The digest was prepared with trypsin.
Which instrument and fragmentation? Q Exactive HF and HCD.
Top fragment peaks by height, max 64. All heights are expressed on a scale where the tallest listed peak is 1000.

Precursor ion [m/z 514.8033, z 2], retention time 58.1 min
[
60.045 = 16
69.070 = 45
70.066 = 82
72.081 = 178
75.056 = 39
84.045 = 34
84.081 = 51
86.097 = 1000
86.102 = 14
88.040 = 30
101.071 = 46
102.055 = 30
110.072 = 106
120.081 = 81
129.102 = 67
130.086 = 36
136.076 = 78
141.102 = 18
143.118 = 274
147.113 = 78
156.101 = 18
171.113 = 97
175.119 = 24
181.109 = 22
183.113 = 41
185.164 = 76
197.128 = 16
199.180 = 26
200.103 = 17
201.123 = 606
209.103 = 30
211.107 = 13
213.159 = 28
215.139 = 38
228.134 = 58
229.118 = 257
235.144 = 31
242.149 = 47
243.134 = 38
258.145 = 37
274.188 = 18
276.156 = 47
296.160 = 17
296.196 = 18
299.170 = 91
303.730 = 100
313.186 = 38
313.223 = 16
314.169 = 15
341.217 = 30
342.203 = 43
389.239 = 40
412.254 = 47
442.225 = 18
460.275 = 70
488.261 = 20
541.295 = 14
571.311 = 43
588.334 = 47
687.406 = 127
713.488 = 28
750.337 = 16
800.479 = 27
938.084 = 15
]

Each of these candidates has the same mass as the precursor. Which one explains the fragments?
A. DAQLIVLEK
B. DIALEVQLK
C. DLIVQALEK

C, sequence DLIVQALEK. b and y ion matches: 4 for A, 3 for B and 9 for C.

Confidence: 99%
Fragment ions:
86.10 immonium L/I
201.12 a2
229.12 b2
72.08 immonium V
687.41 y6
299.17 int. VQA
147.11 y1
185.16 int. IV-CO
460.28 y4
129.10 y1-H2O
84.08 immonium K-NH3
276.16 y2
588.33 y5
101.07 immonium Q
571.31 y5-NH3
342.20 b3
389.24 y3
243.13 int. LE
215.14 int. LE-CO
313.19 int. QAL
258.15 y2-H2O
130.09 y1-NH3
84.05 immonium E-H2O
88.04 a1
102.06 immonium E
213.16 int. IV
800.48 y7
200.10 int. QA
296.16 int. ALE-H2O
314.17 int. ALE
211.11 b2-H2O
Probably co-isolated: GIGLAVAHAFDNAGAR/3 at m/z 513.94, with b2 171.11, y1 175.12, b3 228.13, b4 341.22, b5 412.25, y5 488.26